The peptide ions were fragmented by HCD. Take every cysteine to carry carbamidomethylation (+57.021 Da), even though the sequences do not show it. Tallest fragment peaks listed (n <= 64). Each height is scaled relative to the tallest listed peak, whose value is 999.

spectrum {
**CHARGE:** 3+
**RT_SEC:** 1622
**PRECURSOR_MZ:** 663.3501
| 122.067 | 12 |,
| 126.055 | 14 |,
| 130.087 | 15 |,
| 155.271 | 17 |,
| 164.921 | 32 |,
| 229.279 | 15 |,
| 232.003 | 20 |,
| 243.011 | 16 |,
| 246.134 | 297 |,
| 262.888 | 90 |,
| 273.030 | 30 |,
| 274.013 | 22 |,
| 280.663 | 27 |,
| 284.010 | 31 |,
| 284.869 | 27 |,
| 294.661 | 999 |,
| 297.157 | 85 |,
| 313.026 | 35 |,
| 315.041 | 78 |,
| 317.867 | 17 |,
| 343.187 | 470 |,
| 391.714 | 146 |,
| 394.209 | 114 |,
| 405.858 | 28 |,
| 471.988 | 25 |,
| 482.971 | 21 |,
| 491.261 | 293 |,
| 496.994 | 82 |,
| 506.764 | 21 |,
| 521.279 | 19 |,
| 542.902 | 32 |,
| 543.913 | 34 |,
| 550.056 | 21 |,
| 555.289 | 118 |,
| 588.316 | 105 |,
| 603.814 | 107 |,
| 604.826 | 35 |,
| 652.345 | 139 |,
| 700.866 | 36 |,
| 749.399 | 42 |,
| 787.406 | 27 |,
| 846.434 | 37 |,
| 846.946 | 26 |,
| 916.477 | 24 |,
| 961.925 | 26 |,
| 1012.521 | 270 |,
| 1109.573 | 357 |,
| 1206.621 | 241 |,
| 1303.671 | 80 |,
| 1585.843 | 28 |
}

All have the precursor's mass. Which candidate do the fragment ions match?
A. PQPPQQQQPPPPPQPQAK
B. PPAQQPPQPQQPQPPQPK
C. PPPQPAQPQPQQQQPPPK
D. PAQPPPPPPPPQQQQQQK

Answer: D
Count of matched b and y ions: 0 for A, 1 for B, 2 for C and 17 for D.

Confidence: 99%
Annotation: 130.087 y1-NH3+, 297.157 b3+, 394.209 b4+, 491.261 b5+, 506.764 y8++, 555.289 y9++, 588.316 b6+, 603.814 y10++, 652.345 y11++, 700.866 y12++, 749.399 y13++, 787.406 y6+, 846.434 y15++, 1012.521 y8+, 1109.573 y9+, 1206.621 y10+, 1303.671 y11+, 1585.843 b15+